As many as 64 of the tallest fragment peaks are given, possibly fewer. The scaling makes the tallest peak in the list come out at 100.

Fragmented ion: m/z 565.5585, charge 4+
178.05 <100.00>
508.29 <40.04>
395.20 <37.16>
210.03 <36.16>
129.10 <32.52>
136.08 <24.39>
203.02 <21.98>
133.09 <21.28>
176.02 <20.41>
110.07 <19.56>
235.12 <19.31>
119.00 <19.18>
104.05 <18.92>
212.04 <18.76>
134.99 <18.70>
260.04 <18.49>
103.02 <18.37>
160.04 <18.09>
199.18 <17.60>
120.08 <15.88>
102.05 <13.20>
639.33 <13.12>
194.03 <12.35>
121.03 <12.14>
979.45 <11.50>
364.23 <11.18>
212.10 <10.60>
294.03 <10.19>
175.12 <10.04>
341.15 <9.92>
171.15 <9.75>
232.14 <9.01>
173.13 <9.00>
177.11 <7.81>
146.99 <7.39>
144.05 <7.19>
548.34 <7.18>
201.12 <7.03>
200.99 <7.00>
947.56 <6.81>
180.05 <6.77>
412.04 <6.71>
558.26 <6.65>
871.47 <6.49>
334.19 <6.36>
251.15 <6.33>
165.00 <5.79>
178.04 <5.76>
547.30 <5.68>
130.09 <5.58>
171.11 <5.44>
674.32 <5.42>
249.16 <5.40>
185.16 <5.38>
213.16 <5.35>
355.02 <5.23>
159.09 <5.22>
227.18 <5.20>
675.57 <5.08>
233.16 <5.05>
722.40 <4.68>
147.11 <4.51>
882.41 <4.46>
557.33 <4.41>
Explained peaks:
  102.05 immonium E
  104.05 immonium M
  110.07 immonium H
  136.08 immonium Y
  175.12 y1
  199.18 a2
  227.18 b2
  232.14 y2
  334.19 internal PHV
  341.15 internal PNE
  364.23 b3
  395.20 y3
  508.29 y4
  639.33 y5
  674.32 internal PHVPNE
  882.41 y7
  947.56 b8
Best candidate: LIHLNKIDPHVPNEMLYGR (99%)
Molecular formula: C102H163N29O27S
Mass error: +2.4 ppm
Cleavages seen: 9 of 18
Protein match: Glutathione S-transferase LANCL1 (Lancl1, O89112)
Precursor neutral mass: 2258.205 Da

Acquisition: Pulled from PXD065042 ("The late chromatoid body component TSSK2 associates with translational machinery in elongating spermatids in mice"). Sample origin: Mus musculus. Recorded for this sample: strain: C57BL/6; material: testis lysate; treatment: anti-TSSK2 immunoprecipitation; extract: co-immunoprecipitation on Protein G beads. The proteins underwent trypsin digestion. Fragmentation was carried out by HCD, with Q Exactive HF as the instrument.